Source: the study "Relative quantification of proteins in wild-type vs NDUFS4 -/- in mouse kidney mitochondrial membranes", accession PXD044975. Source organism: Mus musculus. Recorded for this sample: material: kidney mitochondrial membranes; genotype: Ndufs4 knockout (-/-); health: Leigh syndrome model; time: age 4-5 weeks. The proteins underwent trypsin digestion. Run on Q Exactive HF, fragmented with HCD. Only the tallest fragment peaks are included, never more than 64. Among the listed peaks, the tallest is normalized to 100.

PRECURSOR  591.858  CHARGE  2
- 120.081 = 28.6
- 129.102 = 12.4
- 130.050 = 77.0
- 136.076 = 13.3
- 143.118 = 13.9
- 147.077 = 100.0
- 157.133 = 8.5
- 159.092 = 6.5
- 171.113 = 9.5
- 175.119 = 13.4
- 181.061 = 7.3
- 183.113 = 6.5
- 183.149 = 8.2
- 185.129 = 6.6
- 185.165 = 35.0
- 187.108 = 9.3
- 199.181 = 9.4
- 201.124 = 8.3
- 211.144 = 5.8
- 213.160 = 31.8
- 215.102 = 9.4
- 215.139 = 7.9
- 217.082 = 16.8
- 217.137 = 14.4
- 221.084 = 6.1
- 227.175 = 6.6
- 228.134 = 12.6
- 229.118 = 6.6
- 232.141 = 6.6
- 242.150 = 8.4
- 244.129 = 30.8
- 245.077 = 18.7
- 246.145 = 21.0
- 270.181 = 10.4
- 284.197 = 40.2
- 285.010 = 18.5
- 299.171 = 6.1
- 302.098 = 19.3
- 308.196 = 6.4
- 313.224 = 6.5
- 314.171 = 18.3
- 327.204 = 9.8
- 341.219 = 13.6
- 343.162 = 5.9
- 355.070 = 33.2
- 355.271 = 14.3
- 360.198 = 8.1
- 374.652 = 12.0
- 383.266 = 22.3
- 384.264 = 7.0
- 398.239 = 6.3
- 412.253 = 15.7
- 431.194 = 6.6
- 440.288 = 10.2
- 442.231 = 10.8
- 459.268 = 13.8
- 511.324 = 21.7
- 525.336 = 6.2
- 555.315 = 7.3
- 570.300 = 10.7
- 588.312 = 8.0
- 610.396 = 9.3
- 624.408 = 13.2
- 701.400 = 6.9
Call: IVAVIGAVVDVQ
P(correct): 0.99
PTMs: none
Calculated mass: 1181.7020 Da
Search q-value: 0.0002
Source protein: ATP synthase F(1) complex catalytic subunit beta, mitochondrial (Atp5f1b, P56480)
Protein positions: 63-74
Peptide ends: one end was not made by the enzyme
Stretches of unproven order: I1-V2, I5-A7, V8-D10
Interpreted peaks:
130.050: y1-NH3
147.077: y1
185.165: a2
213.160: b2
228.134: y2-H2O
229.118: y2-NH3
242.150: int IGA
246.145: y2
270.181: int VAV
284.197: b3
314.171: int VVD
327.204: int GAVV
341.219: int AVIG
343.162: y3-H2O
355.271: a4
383.266: b4
442.231: y4-H2O
624.408: b7